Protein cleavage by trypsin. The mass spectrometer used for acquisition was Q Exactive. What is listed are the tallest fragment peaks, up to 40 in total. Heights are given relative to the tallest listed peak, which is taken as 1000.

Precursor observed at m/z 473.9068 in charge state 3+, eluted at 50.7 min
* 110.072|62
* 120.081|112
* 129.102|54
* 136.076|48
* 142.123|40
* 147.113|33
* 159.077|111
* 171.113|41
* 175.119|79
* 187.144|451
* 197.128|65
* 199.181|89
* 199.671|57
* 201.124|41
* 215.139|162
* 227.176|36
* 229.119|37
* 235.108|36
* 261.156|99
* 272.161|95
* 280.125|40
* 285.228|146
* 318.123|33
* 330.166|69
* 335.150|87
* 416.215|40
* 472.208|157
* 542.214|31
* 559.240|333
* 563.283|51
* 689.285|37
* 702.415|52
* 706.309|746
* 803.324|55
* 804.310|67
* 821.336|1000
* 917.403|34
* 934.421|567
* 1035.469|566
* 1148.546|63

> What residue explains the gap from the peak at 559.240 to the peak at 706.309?
A gap of 147.069 fits phenylalanine (F), residue mass 147.068.

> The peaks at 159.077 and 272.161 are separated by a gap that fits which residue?
The gap comes to 113.084. The residue that fits is leucine or isoleucine (L/I), residue mass 113.084.

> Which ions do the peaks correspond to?
- y1 +R, 175.119
- y2 +C(cam), 335.150
- y3 +H, 472.208
- y4 +S, 559.240
- y4²⁺, 280.125
- y5 +F, 706.309
- y6 +D, 821.336
- y7 +L, 934.421
- y8 +T, 1035.469
- y9 +I, 1148.546
- b2 +TG, 159.077
- b3 +I, 272.161
- y2-NH3, 318.123
- y4-NH3, 542.214
- y5-NH3, 689.285
- y6-H2O, 803.324
- y6-NH3, 804.310
- internal GI, 171.113
- internal IT-CO, 187.144
- internal IT-H2O, 197.128
- internal II-CO, 199.181
- internal LD-CO, 201.124
- internal IT, 215.139
- internal II, 227.176
- internal LD, 229.119
- internal FS, 235.108
- internal TLD, 330.166
- H immonium, 110.072
- F immonium, 120.081

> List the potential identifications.
#1 TGIITLDFSHC(cam)R (99%)

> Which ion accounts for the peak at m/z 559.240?
That peak, m/z 559.240, is y4: the last 4 residues (SHCR), charge 1+.